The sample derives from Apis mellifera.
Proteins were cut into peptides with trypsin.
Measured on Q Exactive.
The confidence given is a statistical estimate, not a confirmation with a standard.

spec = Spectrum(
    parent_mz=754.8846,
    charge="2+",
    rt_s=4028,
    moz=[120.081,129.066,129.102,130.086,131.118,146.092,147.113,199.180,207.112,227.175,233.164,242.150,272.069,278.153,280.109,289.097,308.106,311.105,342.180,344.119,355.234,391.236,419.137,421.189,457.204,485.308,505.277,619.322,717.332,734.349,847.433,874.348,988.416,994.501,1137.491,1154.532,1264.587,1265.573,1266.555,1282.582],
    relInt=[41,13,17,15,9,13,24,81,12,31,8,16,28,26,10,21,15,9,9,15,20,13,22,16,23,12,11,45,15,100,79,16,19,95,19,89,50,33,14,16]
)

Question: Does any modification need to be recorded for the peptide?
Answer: Yes. Reportable: carbamidomethylation on C4.

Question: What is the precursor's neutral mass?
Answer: It comes to 1507.755 Da, via (m/z − 1.00728) × 2.

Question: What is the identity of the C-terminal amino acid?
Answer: That is lysine (K).

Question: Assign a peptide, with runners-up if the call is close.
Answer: {"LLQC[+57.0215]FIDNNLMK": "99%"}

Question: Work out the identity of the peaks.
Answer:
147.11: y1
278.15: y2
391.24: y3
505.28: y4
619.32: y5
734.35: y6
847.43: y7
994.50: y8
1154.53: y9
1282.58: y10
227.18: b2
355.23: b3
129.10: y1-18
130.09: y1-17
1264.59: y10-18
1265.57: y10-17
199.18: a2
242.15: LQ internal
280.11: C[+57.0215]F-28 internal
289.10: QC[+57.0215] internal
308.11: C[+57.0215]F internal
342.18: NNL internal
344.12: DNN internal
421.19: C[+57.0215]FI internal
457.20: IDNN internal
120.08: F immonium

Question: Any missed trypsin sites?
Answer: Count: 0.